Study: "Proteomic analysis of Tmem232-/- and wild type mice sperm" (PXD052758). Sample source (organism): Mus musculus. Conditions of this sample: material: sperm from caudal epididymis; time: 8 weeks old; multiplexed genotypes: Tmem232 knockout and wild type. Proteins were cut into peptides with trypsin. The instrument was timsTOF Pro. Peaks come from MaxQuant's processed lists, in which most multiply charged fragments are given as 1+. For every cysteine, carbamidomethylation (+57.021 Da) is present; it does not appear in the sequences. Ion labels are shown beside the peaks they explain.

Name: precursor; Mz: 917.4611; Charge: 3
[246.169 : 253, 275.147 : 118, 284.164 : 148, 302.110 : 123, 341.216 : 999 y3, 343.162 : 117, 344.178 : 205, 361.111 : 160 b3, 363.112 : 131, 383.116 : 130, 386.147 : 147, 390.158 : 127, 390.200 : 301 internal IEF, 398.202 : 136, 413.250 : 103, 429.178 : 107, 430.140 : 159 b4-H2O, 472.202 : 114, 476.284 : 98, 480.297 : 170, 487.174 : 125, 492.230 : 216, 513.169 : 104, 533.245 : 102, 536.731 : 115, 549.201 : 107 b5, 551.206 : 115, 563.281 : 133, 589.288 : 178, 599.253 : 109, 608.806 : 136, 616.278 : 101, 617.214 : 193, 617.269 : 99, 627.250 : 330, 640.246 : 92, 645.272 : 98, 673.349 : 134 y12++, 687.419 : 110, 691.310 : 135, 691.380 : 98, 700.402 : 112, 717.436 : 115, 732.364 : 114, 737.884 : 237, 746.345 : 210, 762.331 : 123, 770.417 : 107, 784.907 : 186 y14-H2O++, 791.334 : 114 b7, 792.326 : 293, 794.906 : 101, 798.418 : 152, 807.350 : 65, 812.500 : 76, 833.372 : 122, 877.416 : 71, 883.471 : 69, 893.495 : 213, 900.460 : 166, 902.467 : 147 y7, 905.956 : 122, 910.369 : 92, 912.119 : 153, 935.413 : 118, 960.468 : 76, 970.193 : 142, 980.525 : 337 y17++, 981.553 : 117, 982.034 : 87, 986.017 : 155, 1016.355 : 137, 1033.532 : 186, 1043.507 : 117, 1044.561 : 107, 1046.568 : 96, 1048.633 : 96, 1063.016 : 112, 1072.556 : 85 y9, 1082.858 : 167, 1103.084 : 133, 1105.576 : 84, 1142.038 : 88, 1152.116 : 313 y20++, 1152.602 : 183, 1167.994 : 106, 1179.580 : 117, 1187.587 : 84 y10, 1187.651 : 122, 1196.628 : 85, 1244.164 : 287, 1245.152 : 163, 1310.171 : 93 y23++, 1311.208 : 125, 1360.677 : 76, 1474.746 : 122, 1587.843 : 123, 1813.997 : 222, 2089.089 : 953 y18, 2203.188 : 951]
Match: MDNSTIEFLLLQASDGIHHWTPPK
Certainty: high, 90%
PTMs: none | Chemical formula: C124H188N32O37S | Calculated monoisotopic mass: 2749.3534 Da | Intensity explained: 25% | Bond coverage: 11 of 23 | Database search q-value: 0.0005 | Species: Mus musculus | Observed mass: 2749.361 Da